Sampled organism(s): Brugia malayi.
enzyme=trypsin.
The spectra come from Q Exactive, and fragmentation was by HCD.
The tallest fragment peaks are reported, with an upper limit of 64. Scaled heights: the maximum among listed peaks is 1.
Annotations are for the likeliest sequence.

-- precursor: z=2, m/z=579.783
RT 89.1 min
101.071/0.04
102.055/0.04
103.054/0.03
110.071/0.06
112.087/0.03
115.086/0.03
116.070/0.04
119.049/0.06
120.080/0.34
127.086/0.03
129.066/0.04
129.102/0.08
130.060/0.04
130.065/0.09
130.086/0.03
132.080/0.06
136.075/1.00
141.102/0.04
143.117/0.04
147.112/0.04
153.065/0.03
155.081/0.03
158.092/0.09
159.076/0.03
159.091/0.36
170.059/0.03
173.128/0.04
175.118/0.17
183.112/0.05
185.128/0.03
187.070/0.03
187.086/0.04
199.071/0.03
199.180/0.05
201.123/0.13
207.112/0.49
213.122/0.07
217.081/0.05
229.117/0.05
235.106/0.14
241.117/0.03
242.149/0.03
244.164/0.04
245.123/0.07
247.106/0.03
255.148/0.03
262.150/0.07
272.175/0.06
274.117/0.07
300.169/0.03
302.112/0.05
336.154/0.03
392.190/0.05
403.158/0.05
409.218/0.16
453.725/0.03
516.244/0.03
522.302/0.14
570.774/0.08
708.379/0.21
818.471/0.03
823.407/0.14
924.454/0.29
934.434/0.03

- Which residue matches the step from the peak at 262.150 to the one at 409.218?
  The step is 147.068; phenylalanine (F) has residue mass 147.068 and matches it.

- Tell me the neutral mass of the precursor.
  From (m/z − 1.00728) × 2 we get 1157.551 Da.

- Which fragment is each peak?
  112.09 [imm R-NH3], 120.08 [imm F], 136.08 [imm Y], 158.09 [y1-NH3], 159.09 [imm W], 175.12 [y1], 199.07 [int(TD-H2O)], 207.11 [a2], 217.08 [int(TD)], 235.11 [b2], 245.12 [y2-NH3], 262.15 [y2], 272.18 [int(WI-CO)], 274.12 [int(DW-CO)], 300.17 [int(WI)], 302.11 [int(DW)], 336.15 [b3], 392.19 [y3-NH3], 403.16 [int(TDW)], 409.22 [y3], 453.73 [y7-H2O++], 516.24 [int(TDWI)], 522.30 [y4], 570.77 [precursor-H2O++], 708.38 [y5], 823.41 [y6], 924.45 [y7]

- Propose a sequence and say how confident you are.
  AYTDWIFSR (very strong, 99%)

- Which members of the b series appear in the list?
  b2 and b3.

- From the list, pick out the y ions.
  y1, y2, y3, y4, y5, y6 and y7.

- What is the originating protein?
  Gamma-glutamyl transpeptidase (O97392), residues 366 to 374 (shared; other genes: 1).